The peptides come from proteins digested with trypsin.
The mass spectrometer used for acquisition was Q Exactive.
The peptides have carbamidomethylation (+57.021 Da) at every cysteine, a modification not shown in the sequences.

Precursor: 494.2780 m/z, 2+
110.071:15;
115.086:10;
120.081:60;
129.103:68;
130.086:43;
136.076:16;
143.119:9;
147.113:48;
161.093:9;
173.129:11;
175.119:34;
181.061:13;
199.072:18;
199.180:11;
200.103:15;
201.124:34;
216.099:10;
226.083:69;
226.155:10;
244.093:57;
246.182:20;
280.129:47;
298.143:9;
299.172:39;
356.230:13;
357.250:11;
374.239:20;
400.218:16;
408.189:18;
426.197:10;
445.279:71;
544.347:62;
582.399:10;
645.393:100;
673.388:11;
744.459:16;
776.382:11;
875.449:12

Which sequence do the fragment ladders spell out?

Neutral precursor mass: 986.541 Da, from m/z 494.2780 at charge 2+.

In the y series, reading runs from the C-terminus and begins at water plus a proton (19.018):
y1 147.113: +128.095 = K
y2 246.182: +99.069 = V
y3 374.239: +128.057 = Q
y4 445.279: +71.040 = A
y5 544.347: +99.068 = V
y6 645.393: +101.046 = T
y7 744.459: +99.066 = V
Delta (MH+ - last y): 243.09 = a gap that fits D + Q, or E + N, or G + W (order open)

So far the sequence reads [gap 243.09]VTVAQVK, with masses in place of the unread parts.

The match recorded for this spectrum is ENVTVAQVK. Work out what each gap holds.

- EN: calculated 243.086, observed 243.09
Peptide mass: 986.540 Da (calculated).

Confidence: very strong
Peak identities: 129.103 = y1-H2O | 130.086 = y1-NH3 | 147.113 = y1 | 173.129 = VT-CO internal | 200.103 = AQ internal | 201.124 = VT internal | 216.099 = a2 | 226.083 = b2-H2O | 244.093 = b2 | 246.182 = y2 | 299.172 = VAQ internal | 356.230 = y3-H2O | 374.239 = y3 | 400.218 = TVAQ internal | 426.197 = b4-H2O | 445.279 = y4 | 544.347 = y5 | 645.393 = y6 | 744.459 = y7